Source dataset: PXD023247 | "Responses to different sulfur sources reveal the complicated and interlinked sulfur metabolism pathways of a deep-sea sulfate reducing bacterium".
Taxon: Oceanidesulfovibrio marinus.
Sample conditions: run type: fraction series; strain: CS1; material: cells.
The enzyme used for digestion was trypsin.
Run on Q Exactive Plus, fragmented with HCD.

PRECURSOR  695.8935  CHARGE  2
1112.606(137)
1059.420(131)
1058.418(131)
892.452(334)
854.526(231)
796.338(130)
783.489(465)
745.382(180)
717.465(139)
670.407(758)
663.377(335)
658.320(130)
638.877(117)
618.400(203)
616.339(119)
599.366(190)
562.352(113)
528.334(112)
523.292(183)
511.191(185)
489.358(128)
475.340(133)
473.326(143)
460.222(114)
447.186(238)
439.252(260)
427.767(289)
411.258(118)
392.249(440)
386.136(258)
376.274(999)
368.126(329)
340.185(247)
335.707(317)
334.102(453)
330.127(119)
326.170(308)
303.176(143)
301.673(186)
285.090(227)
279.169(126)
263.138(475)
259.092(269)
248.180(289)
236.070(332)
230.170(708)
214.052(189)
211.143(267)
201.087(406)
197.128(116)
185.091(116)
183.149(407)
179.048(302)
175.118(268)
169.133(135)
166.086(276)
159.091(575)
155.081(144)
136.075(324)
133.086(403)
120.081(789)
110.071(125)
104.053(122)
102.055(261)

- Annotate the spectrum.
  166.086 = y1 | 279.169 = y2 | 528.334 = b3 | 599.366 = b4 | 670.407 = b5 | 783.489 = b6 | 854.526 = b7 | 1112.606 = b9 | 102.055 = E immonium | 120.081 = F immonium | 230.170 = intact tag

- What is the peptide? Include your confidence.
  (+229.16)-NLAAALAEELF 99%

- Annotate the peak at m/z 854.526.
  mz=854.526; ion=b7; description=the first 7 residues (NLAAALA), charge 1+

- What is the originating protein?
  FAD-binding oxidoreductase (E8L03_19270, A0ABX6NJS6), residues 36 to 46 (not unique: other genes encoding it, 1).

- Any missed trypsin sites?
  No.